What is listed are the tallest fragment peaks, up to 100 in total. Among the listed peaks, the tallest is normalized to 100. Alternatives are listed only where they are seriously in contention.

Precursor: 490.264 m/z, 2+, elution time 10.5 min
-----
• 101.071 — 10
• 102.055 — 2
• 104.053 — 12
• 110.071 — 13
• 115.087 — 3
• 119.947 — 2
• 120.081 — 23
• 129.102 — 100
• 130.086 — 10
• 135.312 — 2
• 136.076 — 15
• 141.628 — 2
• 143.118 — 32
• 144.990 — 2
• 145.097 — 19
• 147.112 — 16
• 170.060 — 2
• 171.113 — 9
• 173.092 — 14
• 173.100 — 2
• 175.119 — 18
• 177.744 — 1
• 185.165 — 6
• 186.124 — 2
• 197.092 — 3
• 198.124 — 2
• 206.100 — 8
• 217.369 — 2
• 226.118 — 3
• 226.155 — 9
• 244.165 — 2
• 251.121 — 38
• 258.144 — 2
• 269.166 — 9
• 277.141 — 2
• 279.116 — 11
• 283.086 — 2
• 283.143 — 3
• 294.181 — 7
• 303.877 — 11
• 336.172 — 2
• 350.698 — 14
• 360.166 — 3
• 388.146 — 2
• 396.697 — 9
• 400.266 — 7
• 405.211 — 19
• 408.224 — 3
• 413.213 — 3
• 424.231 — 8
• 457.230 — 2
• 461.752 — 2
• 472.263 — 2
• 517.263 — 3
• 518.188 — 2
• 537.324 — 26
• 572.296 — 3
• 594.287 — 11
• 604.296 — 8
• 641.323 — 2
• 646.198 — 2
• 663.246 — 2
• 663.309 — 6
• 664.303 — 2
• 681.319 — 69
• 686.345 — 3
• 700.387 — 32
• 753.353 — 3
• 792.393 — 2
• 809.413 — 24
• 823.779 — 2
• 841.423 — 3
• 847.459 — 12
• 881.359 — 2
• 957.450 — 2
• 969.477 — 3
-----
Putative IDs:
- GLKSGENFK, 0.99
Mods: none
Calculated monoisotopic mass: 978.5134 Da
Explained intensity: 48%
Bond coverage: 7 of 8
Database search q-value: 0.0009
Source protein: Electron transfer flavoprotein subunit alpha, mitochondrial (ETFA, P13804)
Organism: Homo sapiens
Fragment assignments:
129.102 → y1-H2O
681.319 → y6
143.118 → a2
809.413 → y7
120.081 → imm F
405.211 → y7++
147.112 → y1
594.287 → y5
130.086 → y1-NH3
396.697 → y7-NH3++
171.113 → b2
294.181 → y2
663.309 → y6-H2O
408.224 → y3
686.345 → b7
388.146 → int(SGEN)
461.752 → y8++
102.055 → imm E
792.393 → y7-NH3

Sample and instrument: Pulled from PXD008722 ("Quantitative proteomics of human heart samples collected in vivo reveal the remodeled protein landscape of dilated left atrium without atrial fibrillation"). Sample from Homo sapiens. Experimental condition: material: right atrium biopsy; clinical group: mitral valve regurgitation; fraction: 5. Digestion enzyme: trypsin. Which instrument and fragmentation? Q Exactive and HCD.